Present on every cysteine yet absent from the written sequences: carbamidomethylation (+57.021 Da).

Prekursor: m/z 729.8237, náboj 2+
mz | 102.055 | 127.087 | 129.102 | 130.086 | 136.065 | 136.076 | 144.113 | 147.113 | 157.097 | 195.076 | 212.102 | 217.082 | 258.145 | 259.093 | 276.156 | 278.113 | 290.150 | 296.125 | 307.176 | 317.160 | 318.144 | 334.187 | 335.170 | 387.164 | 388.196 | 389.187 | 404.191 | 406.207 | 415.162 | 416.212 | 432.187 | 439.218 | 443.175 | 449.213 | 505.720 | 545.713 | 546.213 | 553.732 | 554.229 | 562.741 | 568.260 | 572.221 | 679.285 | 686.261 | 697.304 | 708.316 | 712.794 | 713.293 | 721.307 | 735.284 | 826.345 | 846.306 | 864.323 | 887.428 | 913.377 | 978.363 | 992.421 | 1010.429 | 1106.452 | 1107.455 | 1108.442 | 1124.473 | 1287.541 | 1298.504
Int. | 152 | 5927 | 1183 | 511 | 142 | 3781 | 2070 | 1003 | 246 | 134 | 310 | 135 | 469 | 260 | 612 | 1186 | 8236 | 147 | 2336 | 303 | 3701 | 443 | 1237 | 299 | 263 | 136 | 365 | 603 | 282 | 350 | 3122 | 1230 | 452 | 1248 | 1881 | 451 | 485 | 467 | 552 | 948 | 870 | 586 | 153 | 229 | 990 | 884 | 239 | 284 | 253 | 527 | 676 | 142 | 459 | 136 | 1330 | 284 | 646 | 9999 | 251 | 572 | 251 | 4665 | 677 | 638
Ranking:
  [Carbamyl]-KYNPSEEEYEK | fair, 70%
  K[Carbamyl]YNPSEEEYEK | speculative, 25%
The fragments leave the site open.
Protein match: Phosphatidylinositol 4-phosphate 3-kinase C2 domain-containing subunit alpha (PIK3C2A, O00443) | Position in protein: 1217-1227 | Neutral mass: 1457.633 Da
Peak annotations under the best match: 102.055 [imm E]; 129.102 [y(1)-H2O+]; 130.086 [y(1)-NH3+]; 136.076 [imm Y]; 144.113 [a(1)+]; 147.113 [y(1)+]; 212.102 [internal NP]; 217.082 [internal SE]; 258.145 [y(2)-H2O+]; 259.093 [internal EE]; 276.156 [y(2)+]; 278.113 [internal YN]; 307.176 [a(2)+]; 317.160 [b(2)-H2O+]; 318.144 [b(2)-NH3+]; 335.170 [b(2)+]; 432.187 [b(3)-NH3+]; 439.218 [y(3)+]; 443.175 [internal PSEE]; 449.213 [b(3)+]; 505.720 [y(8)++]; 553.732 [y(9)-H2O++]; 554.229 [y(9)-NH3++]; 562.741 [y(9)++]; 568.260 [y(4)+]; 572.221 [internal PSEEE]; 697.304 [y(5)+]; 721.307 [parent-NH3++]; 735.284 [internal PSEEEY]; 826.345 [y(6)+]; 913.377 [y(7)+]; 992.421 [y(8)-H2O+]; 1010.429 [y(8)+]; 1106.452 [y(9)-H2O+]; 1107.455 [y(9)-NH3+]; 1124.473 [y(9)+]; 1287.541 [y(10)+]

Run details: The sample material stems from Homo sapiens. Recorded for this sample: strain: LoVo. The proteins had been digested by trypsin. Fragmentation: HCD.